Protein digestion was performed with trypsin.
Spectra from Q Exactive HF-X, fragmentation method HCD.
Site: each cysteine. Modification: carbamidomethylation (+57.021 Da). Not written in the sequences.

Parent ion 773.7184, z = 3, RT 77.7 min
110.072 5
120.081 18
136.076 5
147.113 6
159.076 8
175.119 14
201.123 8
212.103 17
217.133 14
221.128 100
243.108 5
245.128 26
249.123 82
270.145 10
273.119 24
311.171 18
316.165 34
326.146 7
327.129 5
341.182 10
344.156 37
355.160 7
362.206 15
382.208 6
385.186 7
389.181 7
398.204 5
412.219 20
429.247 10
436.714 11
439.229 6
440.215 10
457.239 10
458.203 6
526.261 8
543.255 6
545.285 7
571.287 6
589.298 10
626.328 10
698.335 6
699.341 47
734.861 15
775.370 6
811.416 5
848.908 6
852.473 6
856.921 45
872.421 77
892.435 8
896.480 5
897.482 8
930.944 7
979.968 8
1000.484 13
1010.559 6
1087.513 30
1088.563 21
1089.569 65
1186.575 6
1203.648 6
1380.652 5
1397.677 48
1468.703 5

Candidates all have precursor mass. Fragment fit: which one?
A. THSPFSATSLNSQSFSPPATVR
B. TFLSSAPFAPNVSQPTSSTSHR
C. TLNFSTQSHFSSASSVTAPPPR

Candidate B: TFLSSAPFAPNVSQPTSSTSHR. Matched b and y ions: 5 for A, 15 for B and 1 for C.

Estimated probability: 99%
Peak annotations: 110.072 = imm. H; 120.081 = imm. F; 175.119 = y1; 201.123 = internal-LS; 212.103 = internal-PN; 217.133 = internal-PF-28; 221.128 = a2; 245.128 = internal-PF; 249.123 = b2; 311.171 = internal-PNV; 316.165 = internal-APF; 326.146 = internal-TSH; 362.206 = b3; 382.208 = internal-APNV; 398.204 = internal-PNVS; 412.219 = internal-VSQP; 436.714 = y8^2; 526.261 = internal-PNVSQ; 589.298 = b6-18; 626.328 = internal-PFAPNV; 699.341 = y13^2; 734.861 = y14^2; 775.370 = y7; 856.921 = y16^2; 872.421 = y8; 892.435 = y17^2; 1000.484 = y9; 1087.513 = y10; 1186.575 = y11; 1380.652 = y13-17; 1397.677 = y13; 1468.703 = y14
Probable second peptide in the scan: TGNALPQETIEIMK (2+, m/z 772.90): 147.113 = y1; 159.076 = b2; 273.119 = b3; 344.156 = b4; 457.239 = b5; 1088.563 = y9